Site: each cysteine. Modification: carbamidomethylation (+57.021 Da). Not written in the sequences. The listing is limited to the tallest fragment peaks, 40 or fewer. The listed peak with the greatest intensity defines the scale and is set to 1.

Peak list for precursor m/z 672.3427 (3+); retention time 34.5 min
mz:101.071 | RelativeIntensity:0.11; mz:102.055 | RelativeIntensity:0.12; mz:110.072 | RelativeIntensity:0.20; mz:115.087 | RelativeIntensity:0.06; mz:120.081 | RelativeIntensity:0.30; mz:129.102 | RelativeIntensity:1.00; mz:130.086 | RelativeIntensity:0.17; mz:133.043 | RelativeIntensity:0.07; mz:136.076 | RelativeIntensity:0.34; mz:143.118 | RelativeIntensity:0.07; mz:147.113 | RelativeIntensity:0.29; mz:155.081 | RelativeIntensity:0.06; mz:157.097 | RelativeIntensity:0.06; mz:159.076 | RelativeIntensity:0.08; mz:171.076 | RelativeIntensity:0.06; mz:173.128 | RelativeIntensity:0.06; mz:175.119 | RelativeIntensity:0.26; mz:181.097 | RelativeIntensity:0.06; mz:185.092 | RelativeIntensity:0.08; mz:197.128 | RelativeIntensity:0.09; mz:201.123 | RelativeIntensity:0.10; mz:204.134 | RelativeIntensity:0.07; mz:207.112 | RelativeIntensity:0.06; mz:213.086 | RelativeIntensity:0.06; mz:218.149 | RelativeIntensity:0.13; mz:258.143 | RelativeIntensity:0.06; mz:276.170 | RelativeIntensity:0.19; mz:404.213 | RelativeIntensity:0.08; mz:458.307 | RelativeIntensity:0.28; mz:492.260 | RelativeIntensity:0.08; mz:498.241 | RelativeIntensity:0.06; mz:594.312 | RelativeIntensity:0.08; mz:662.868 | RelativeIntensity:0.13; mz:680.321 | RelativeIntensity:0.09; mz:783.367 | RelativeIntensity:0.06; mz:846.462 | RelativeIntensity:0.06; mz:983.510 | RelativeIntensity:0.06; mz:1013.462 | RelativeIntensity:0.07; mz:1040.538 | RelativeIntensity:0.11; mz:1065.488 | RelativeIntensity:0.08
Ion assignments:
- y1, 147.11
- y2, 218.15
- y6, 680.32
- y10, 1065.49
- y1-18, 129.10
- y1-17, 130.09
- y2-17, 201.12
- immonium Y, 136.08
Proposed sequence: YTKYPVVVPSSNPSYDAK
Confidence: low, 60%
Measured neutral mass: 2014.006 Da

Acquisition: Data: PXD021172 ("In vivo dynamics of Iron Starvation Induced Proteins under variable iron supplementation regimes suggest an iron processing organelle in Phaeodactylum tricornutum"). The sample under study is from Phaeodactylum tricornutum. Conditions of this sample: material: cells. Proteins were digested with trypsin. Tandem mass spectra were obtained on Q Exactive Plus.